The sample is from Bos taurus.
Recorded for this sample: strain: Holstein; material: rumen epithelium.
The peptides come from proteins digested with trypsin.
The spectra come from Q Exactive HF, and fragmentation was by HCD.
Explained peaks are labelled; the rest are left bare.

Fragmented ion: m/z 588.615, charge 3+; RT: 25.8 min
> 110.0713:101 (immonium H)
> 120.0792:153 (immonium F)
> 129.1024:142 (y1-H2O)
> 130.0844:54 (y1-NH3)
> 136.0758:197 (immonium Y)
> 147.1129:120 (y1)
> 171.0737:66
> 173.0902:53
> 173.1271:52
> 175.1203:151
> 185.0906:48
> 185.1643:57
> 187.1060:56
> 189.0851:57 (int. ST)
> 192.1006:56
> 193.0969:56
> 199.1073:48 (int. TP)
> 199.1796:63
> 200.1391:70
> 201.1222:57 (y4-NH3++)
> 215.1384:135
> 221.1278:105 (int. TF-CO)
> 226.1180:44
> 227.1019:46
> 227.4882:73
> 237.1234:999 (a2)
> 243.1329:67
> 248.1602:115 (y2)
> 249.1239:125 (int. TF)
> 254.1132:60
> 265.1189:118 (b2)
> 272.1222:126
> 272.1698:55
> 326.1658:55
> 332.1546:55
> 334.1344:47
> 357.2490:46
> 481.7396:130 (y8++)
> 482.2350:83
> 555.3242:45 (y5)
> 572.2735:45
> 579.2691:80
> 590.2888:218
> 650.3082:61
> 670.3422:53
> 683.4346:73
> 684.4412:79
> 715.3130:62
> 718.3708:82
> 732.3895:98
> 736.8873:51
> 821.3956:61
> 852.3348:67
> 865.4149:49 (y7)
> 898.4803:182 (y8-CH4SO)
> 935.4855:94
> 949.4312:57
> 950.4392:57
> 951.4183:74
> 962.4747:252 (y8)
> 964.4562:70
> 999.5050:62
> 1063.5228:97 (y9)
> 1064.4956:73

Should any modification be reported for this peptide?
Yes, it carries oxidation on M9.

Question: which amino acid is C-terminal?
That is lysine (K).

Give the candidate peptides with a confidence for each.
{"TYSTTFTPM[Oxidation]YHAVTK": "99%"}

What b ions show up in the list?
b2.

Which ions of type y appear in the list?
y1, y2, y5, y7, y8 and y9.

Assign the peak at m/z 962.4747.
m/z 962.4747 = y8; the last 8 residues (PMYHAVTK), charge 1+.

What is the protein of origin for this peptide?
Glutathione reductase (GSR, E1BKZ1), residues 439 to 453.